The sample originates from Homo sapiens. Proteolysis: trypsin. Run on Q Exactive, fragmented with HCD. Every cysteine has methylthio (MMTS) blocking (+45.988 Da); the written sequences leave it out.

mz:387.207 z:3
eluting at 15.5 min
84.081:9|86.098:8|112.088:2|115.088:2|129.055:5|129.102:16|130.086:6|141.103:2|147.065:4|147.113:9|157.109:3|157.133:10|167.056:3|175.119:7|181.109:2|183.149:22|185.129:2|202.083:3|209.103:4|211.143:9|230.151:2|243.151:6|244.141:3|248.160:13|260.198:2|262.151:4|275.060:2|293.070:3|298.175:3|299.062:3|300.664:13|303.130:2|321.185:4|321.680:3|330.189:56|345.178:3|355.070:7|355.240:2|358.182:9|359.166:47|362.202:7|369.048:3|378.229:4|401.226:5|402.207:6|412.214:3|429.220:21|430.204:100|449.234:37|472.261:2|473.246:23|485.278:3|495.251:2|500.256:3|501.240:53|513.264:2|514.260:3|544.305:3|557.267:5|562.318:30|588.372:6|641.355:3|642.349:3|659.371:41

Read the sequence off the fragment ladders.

The precursor has m/z 387.207 and charge 3+, which gives a neutral mass of 1158.599 Da.

Starting from water plus a proton (19.018), the y series reads from the C-terminus:
y1 147.113: +128.095 = K
y2 248.160: +101.047 = T
y3 362.202: +114.042 = N
y4 449.234: +87.032 = S
y5 562.318: +113.084 = L/I
y6 659.371: +97.053 = P
Last y -> MH+ (whole peptide): 500.24 = an unresolved gap

b series, N-terminal end first, starting from the mass of a proton (1.007):
b2 244.141: +243.134 = maybe D + K, or R + S; order not shown
b3 359.166: +115.025 = a gap consistent with D
b4 430.204: +71.038 = A
b5 501.240: +71.036 = A

That gives (243.134 Da)(115.025 Da)AAPLSNTK; these steps do not settle the rest. L is written for L/I.

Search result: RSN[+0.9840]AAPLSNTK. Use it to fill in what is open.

RS accounts for the 243.134 gap (calc. 243.133).
N[+0.9840] accounts for the 115.025 gap (calc. 115.027).
The whole peptide comes to 1158.599 Da, against 1158.599 measured.

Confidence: 98%
What each peak is:
147.113,y1
248.160,y2
362.202,y3
449.234,y4
562.318,y5
659.371,y6
330.189,y6^2
401.226,y8^2
244.141,b2
359.166,b3
430.204,b4
501.240,b5
129.102,y1-H2O
130.086,y1-NH3
230.151,y2-H2O
345.178,y3-NH3
544.305,y5-H2O
641.355,y6-H2O
642.349,y6-NH3
321.185,y6-H2O^2
321.680,y6-NH3^2
402.207,a4
473.246,a5
183.149,int PL-CO
202.083,int SN
211.143,int PL
298.175,int PLS
303.130,int SNT
513.264,int PLSNT
84.081,immonium K-NH3
86.098,immonium L/I
112.088,immonium R-NH3